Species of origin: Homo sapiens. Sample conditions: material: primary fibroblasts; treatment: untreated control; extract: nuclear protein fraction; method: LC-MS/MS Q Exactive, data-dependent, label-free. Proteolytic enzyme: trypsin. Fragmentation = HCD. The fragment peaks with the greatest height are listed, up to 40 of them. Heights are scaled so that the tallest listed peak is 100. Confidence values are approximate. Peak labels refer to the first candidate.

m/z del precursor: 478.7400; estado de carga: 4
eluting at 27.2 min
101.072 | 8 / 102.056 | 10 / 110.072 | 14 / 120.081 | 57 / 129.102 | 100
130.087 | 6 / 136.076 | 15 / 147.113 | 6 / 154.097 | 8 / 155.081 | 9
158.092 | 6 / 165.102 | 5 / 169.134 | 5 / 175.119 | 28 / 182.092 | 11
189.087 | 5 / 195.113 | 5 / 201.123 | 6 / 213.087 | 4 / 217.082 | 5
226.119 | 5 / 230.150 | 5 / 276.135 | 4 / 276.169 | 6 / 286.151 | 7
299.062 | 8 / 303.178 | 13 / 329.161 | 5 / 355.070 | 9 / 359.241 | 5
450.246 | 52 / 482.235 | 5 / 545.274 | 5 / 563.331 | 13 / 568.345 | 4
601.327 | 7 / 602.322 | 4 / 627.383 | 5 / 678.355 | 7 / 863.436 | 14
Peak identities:
175.12 y1 +R
303.18 y2 +Q
450.25 y3 +F
563.33 y4 +I
678.36 y5 +D
863.44 y7 +GQ
158.09 y1-NH3
286.15 y2-NH3
182.09 b2-H2O
329.16 b3-H2O
545.27 b5-NH3
101.07 a1
189.09 SE-CO internal
217.08 SE internal
230.15 TK internal
276.14 FQ internal
276.17 FK internal
102.06 immonium E
120.08 immonium F
Likeliest peptide: QAFKSEETKGQDIFQR (confidence 90%)
Modifications: none | Formula: C83H130N24O28 | Calculated mass: 1910.9486 Da | Intensity explained: 53% | Bonds covered: 6 of 15 | Precursor neutral mass: 1910.931 Da | Stretches of unproven order: Q1-K9, G10-Q11